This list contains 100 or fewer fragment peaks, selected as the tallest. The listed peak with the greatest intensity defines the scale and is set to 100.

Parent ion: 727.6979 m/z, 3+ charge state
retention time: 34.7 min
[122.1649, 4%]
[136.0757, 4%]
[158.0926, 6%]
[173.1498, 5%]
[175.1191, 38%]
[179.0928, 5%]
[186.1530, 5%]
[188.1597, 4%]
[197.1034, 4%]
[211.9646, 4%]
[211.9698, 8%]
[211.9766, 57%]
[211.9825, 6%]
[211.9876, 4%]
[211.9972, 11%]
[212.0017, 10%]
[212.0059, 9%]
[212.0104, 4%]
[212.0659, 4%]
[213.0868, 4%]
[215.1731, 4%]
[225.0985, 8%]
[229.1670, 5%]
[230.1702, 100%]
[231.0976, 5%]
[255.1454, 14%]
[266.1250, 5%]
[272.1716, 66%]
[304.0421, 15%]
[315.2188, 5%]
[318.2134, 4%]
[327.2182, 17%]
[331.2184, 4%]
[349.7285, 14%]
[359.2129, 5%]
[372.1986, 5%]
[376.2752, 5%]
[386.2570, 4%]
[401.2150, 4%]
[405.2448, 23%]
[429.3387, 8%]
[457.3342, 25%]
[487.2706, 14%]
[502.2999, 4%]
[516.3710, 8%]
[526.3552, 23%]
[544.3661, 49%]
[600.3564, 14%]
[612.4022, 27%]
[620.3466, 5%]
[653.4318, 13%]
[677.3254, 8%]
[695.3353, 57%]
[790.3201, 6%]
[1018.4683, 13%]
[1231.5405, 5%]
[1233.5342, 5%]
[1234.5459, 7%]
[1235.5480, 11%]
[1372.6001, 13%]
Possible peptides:
* [+229.1629]-KVSHQGYGSTTEFEEPR [85%]
Modified residues: a TMT 6/10/11-plex tag on the N-terminus; Precursor error: +0.8 ppm; Share of listed intensity explained: 47%; Bond coverage: 7 of 16; Protein match: Alpha-2-macroglobulin receptor-associated protein (Lrpap1, P55302); Residues: 243-259; Measured neutral mass: 2180.072 Da; Residues the ladder does not order: K1-V2, H4-Q5, G6-E12, F13-E14
Peak identities:
mz,ion
136.0757,immonium Y
158.0926,y1-NH3
175.1191,y1
230.1702,cleaved tag
255.1454,y2-NH3
272.1716,y2
401.2150,y3
405.2448,b5²⁺
429.3387,a2
457.3342,b2
516.3710,a3
526.3552,b3-H2O
544.3661,b3
677.3254,y5
1372.6001,y12

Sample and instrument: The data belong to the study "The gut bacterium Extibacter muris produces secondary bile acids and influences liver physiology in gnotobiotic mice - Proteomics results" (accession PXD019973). organism=Mus musculus. Experimental condition: material: liver. The protease here was trypsin. Mass spectrometer: Q Exactive HF.